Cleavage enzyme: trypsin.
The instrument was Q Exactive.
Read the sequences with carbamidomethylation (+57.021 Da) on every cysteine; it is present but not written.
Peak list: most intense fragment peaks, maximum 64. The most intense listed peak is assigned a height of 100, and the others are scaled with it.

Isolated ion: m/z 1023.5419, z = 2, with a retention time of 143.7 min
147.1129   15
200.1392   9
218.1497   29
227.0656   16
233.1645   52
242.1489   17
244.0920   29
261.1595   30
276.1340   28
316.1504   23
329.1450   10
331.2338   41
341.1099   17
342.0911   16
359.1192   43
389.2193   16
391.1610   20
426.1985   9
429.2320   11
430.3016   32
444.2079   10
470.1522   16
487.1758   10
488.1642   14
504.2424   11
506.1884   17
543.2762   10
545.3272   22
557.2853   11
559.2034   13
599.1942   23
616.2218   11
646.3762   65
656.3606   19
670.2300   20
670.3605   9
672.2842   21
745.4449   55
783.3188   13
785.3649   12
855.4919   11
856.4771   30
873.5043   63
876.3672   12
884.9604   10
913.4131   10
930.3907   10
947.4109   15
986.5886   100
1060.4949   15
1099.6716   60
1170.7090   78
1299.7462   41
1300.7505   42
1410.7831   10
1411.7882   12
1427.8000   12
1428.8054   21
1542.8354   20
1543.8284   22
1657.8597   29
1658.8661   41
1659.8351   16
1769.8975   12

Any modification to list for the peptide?
No, there is none to report.

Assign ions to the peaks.
  147.1129 y1
  200.1392 y2-H2O
  218.1497 y2
  233.1645 a2
  242.1489 int(LQ)
  244.0920 int(QD)
  261.1595 b2
  276.1340 int(FQ)
  316.1504 int(VTD)
  329.1450 int(QEA)
  331.2338 y3
  359.1192 int(QDD)
  389.2193 b3
  391.1610 int(FQD)
  429.2320 int(TDVL)
  430.3016 y4
  444.2079 int(QVTD)
  487.1758 int(QDDQ)
  488.1642 int(DDQE)
  504.2424 b4
  506.1884 int(FQDD)
  545.3272 y5
  646.3762 y6
  745.4449 y7
  855.4919 y8-H2O
  856.4771 y8-NH3
  873.5043 y8
  876.3672 b7
  930.3907 b8-NH3
  947.4109 b8
  986.5886 y9
  1060.4949 b9
  1099.6716 y10
  1170.7090 y11
  1299.7462 y12
  1300.7505 y12 isotope
  1410.7831 y13-NH3
  1411.7882 y13-NH3 isotope
  1427.8000 y13
  1428.8054 y13 isotope
  1542.8354 y14
  1543.8284 y14 isotope
  1657.8597 y15
  1658.8661 y15 isotope

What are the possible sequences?
LFQDDQEALLQVTDVLAK
Probability correct: 99%

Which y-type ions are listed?
y1, y2, y3, y4, y5, y6, y7, y8, y9, y10, y11, y12, y13, y14 and y15.